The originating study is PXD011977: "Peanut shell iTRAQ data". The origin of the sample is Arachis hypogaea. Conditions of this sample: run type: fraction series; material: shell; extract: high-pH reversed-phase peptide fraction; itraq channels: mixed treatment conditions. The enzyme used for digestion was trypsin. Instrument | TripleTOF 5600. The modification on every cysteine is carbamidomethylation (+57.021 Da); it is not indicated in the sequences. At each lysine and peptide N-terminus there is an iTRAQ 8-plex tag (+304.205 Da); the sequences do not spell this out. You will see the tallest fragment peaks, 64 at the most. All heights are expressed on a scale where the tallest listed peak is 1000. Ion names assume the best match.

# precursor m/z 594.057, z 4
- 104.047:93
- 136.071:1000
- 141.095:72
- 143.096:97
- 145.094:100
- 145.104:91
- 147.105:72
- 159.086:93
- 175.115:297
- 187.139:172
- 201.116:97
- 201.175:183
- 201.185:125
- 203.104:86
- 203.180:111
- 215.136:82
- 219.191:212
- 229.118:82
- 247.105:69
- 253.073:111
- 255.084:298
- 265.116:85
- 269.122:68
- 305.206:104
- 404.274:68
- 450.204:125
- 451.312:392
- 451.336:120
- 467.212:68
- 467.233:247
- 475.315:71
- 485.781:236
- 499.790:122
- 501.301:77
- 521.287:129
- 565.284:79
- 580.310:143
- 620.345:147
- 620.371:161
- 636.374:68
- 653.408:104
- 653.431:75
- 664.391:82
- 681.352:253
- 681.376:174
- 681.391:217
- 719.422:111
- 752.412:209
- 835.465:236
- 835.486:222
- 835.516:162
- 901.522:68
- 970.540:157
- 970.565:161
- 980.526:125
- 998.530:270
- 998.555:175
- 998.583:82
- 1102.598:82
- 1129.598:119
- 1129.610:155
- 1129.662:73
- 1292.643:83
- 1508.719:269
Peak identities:
- 450.20: y3-NH3+
- 467.23: y3+
- 501.30: b2-NH3+
- 565.28: b7++
- 580.31: y4+
- 653.41: a3+
- 681.35: y5+
- 681.39: b3+
- 835.47: b5+
- 970.54: a6+
- 980.53: b6-H2O+
- 998.53: b6+
- 1129.60: b7+
- 1292.64: b8+
- 1508.72: b10+
Possible identities: {"RGYPGYMYTDLATIYER": "99%"}
Mods: only the fixed ones | Theoretical neutral mass: 2372.1778 Da | Matched intensity: 26% | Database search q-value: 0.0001 | Observed mass: 2372.199 Da | Order not shown by the fragments: R1-Y3, P4-G5, T9-D10, L11-A12, Y15-R17